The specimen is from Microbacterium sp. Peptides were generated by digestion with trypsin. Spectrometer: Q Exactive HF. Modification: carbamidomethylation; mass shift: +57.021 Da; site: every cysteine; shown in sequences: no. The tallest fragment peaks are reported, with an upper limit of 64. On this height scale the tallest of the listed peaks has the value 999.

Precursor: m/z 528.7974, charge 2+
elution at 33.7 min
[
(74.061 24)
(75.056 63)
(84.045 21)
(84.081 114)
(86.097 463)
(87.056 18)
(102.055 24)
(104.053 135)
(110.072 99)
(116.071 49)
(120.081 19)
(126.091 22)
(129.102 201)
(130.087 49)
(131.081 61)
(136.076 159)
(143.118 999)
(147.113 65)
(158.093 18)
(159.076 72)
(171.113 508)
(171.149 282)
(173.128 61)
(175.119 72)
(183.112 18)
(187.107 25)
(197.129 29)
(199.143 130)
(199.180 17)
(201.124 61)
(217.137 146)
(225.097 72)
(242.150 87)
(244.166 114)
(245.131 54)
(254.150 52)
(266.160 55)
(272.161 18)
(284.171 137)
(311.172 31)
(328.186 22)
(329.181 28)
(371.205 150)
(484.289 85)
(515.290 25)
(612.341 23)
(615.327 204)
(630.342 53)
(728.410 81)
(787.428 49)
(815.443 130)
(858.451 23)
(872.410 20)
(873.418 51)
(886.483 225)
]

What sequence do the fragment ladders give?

Taking the precursor at m/z 528.7974 with its charge of 2+, we get a neutral mass of 1055.580 Da.

y ions read from the C-terminal end; the starting point is water plus a proton (19.018):
y1 147.113: +128.095 = K
y2 284.171: +137.058 = H
y3 371.205: +87.034 = S
y4 484.289: +113.084 = L/I
y5 615.327: +131.038 = M
y6 728.410: +113.083 = L/I
y7 815.443: +87.033 = S
y8 886.483: +71.040 = A
Delta (MH+ - last y): 170.10 = possibly A + V, or G + L/I

With a proton (1.007) as the starting point, the b ladder from the N-terminus reads:
b2 171.113: +170.106 = possibly A + V, or G + L/I
b3 242.150: +71.037 = A
b4 329.181: +87.031 = S

Partial sequence: [170.106]ASLMLSHK. Any L could be I.

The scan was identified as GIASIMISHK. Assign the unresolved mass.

- GI: calculated 170.106, observed 170.106
The whole peptide comes to 1055.580 Da, against 1055.580 measured.

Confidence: 0.99
Matched peaks:
ion	m/z
immonium K-NH3	84.081
immonium L/I	86.097
immonium M	104.053
immonium H	110.072
y1-H2O	129.102
y1-NH3	130.087
internal AS-CO	131.081
a2	143.118
y1	147.113
internal AS	159.076
b2	171.113
internal SI-CO	173.128
internal SI-H2O	183.112
internal SI	201.124
internal IM-CO	217.137
internal SH	225.097
b3	242.150
internal IM	245.131
internal IAS-H2O	254.150
y2-H2O	266.160
internal IAS	272.161
y2	284.171
b4-H2O	311.172
b4	329.181
y3	371.205
y4	484.289
y5	615.327
y6	728.410
y7	815.443
y8	886.483